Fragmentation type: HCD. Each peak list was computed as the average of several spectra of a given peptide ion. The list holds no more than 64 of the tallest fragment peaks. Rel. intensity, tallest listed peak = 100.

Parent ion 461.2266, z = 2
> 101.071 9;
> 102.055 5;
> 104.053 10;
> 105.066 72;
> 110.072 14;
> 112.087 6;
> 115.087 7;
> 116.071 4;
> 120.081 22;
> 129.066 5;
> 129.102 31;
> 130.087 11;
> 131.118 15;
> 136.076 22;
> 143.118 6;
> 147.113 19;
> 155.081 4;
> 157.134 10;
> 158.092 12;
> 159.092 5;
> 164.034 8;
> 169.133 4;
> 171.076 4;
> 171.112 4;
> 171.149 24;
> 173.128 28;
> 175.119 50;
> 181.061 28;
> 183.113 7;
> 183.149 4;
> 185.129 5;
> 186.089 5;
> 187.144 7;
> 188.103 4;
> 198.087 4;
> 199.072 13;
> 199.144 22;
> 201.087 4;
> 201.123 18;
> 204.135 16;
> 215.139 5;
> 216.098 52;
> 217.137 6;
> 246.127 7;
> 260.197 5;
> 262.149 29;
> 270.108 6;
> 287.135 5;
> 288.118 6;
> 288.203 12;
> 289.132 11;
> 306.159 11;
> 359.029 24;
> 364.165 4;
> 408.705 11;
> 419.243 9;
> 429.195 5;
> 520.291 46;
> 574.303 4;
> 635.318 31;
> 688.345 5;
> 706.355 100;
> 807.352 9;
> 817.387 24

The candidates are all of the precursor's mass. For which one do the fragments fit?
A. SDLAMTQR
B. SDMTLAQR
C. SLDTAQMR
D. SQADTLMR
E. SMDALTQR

SQADTLMR, listed as D.

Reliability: 0.99
Ion assignments: 101.07 is immonium Q, 104.05 is immonium M, 112.09 is immonium R-NH3, 158.09 is y1-NH3, 175.12 is y1, 187.14 is internal TL-CO, 188.10 is a2, 198.09 is b2-H2O, 199.07 is b2-NH3, 215.14 is internal TL, 216.10 is b2, 270.11 is b3-NH3, 287.14 is b3, 288.12 is internal ADT, 289.13 is y2-NH3, 306.16 is y2, 408.71 is y7-H2O^2, 419.24 is y3, 520.29 is y4, 635.32 is y5, 688.35 is y6-H2O, 706.36 is y6, 817.39 is y7-NH3